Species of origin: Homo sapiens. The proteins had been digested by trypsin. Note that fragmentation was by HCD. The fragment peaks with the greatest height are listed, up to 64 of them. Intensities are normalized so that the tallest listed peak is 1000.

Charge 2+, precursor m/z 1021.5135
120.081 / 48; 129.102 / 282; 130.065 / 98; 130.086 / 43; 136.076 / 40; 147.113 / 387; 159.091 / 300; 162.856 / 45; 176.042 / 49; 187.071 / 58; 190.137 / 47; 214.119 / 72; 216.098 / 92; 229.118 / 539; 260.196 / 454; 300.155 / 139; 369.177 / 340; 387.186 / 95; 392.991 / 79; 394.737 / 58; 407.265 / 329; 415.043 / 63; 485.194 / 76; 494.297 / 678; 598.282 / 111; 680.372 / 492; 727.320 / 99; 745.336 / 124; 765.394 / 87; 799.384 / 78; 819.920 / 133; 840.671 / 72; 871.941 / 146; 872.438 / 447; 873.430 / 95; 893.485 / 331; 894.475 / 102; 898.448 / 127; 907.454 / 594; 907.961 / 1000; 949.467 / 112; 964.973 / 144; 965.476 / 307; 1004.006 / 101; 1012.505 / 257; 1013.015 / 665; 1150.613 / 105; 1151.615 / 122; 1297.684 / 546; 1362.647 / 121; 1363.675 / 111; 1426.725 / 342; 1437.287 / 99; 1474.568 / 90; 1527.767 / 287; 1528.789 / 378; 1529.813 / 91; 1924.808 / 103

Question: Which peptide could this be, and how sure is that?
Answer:
#1 IDASQTEFEKNVWSFLK (secure)

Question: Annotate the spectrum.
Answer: 120.08 F immonium | 129.10 y1-H2O | 130.09 y1-NH3 | 147.11 y1 | 159.09 W immonium | 187.07 internal DA | 214.12 internal NV | 216.10 internal SQ | 229.12 b2 | 260.20 y2 | 300.16 b3 | 369.18 b4-H2O | 387.19 b4 | 407.27 y3 | 494.30 y4 | 598.28 b6-H2O | 680.37 y5 | 727.32 b7-H2O | 745.34 b7 | 819.92 y13-NH3++ | 871.94 y14++ | 893.49 y7 | 898.45 y15-H2O++ | 907.45 y15++ | 907.96 y15++ 13C | 964.97 y16++ | 965.48 y16++ 13C | 1012.51 prec-H2O++ | 1013.02 prec-NH3++ | 1150.61 y9 | 1151.62 y9 13C | 1297.68 y10 | 1362.65 b12 | 1426.73 y11 | 1527.77 y12

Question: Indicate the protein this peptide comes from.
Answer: Protein transport protein Sec31A (SEC31A, O94979), residues 462 to 478.

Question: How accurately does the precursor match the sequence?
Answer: The calculated m/z comes out at 1021.5151, for an error of -1.6 ppm.

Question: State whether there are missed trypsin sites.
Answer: 1, located after K10.

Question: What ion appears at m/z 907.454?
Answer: Ion: y15++. m/z: 907.454. Corresponds to the last 15 residues (ASQTEFEKNVWSFLK), charge 2+.